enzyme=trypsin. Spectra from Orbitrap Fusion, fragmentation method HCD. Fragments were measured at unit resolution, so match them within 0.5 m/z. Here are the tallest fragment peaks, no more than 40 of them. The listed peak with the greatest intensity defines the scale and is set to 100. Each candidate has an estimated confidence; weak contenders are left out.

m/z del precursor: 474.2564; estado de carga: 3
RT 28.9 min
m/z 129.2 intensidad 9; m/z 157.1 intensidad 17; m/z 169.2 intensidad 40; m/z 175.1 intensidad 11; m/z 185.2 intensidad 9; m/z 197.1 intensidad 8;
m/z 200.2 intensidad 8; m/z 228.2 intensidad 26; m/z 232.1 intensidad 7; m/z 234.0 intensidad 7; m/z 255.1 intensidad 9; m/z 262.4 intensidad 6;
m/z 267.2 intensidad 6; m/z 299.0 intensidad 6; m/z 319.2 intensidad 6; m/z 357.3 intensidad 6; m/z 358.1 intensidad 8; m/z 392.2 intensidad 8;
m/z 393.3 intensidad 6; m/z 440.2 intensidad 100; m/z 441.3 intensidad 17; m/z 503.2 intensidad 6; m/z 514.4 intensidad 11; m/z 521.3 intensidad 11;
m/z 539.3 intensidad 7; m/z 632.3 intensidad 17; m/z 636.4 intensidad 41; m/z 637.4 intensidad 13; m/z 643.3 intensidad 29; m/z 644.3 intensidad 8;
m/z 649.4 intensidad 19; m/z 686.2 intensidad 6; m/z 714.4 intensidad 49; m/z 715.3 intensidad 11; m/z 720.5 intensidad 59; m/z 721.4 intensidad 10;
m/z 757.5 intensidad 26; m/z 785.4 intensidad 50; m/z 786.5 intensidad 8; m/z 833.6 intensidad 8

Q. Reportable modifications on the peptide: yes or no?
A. No, nothing to report.

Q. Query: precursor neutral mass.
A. 1419.747 Da; that is (m/z − 1.00728) times 3.

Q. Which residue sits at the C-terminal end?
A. That is arginine (R).

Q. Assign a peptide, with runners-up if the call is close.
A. REEVEAAPVPAPR (99%)

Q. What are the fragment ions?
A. 440.2 y4; 785.4 b7; 714.4 b6; 636.4 y6; 643.3 b5; 157.1 y1-H2O; 441.3 y4 iso1; 637.4 y6 iso1; 715.3 b6 iso1; 175.1 y1; 521.3 y5-H2O; 514.4 b4; 129.2 a1; 255.1 y2-NH3; 786.5 b7 iso1; 644.3 b5 iso1; 539.3 y5